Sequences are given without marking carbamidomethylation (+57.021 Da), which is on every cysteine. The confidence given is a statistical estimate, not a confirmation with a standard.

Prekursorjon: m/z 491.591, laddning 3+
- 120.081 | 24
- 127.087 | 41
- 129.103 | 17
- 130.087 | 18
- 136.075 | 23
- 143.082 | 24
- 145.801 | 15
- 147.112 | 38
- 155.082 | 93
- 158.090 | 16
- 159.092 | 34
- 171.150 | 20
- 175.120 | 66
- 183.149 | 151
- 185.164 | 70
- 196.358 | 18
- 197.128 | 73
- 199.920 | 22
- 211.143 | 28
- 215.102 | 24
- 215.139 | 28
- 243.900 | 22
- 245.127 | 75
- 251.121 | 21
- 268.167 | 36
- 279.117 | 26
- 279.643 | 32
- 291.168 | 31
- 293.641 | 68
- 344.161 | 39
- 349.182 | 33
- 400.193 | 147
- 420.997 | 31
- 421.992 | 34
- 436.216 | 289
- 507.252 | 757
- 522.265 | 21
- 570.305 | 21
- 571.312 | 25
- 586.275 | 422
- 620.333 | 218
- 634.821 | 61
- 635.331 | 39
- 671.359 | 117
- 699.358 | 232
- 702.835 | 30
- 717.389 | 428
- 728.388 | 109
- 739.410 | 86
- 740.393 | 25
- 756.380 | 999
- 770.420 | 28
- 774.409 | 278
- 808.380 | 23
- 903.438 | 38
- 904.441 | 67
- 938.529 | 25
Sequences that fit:
  RNEWLGPIASSSR	confident, 99%
Modified residues: none; Calculated monoisotopic mass: 1471.7532 Da; Share of listed intensity explained: 80%; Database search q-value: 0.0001; Source protein: Uncharacterized protein LOC113508914 isoform X1 (LOC113508914, A0A7E5X3W4); Taxon: Trichoplusia ni; Precursor neutral mass: 1471.751 Da; Stretches of unproven order: R1-E3
Fragment matches: 175.12 (y(1) +R); 349.18 (y(3) +SS); 436.22 (y(4) +S); 507.25 (y(5) +A); 620.33 (y(6) +I); 717.39 (y(7) +P); 774.41 (y(8) +G); 400.19 (b(3) +RNE); 586.28 (b(4) +W); 293.64 (b(4)(2+)); 699.36 (b(5) +L); 756.38 (b(6) +G); 158.09 (y(1)-17); 245.13 (y(2)-17); 671.36 (a(5)); 728.39 (a(6)); 127.09 (int(GP-28)); 155.08 (int(GP)); 183.15 (int(PI-28)); 211.14 (int(PI)); 268.17 (int(LGP)); 159.09 (imm W)

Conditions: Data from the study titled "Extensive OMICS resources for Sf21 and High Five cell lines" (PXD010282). Organisms in this study: Spodoptera frugiperda and Trichoplusia ni. Experimental condition: strain: High Five; material: cells; extract: tryptic peptides, high pH reversed-phase prefractionated; method: MaxQuant Andromeda peak list, HCD FTMS. Enzyme: trypsin. The software merged each recognised isotope cluster into one peak at charge 1.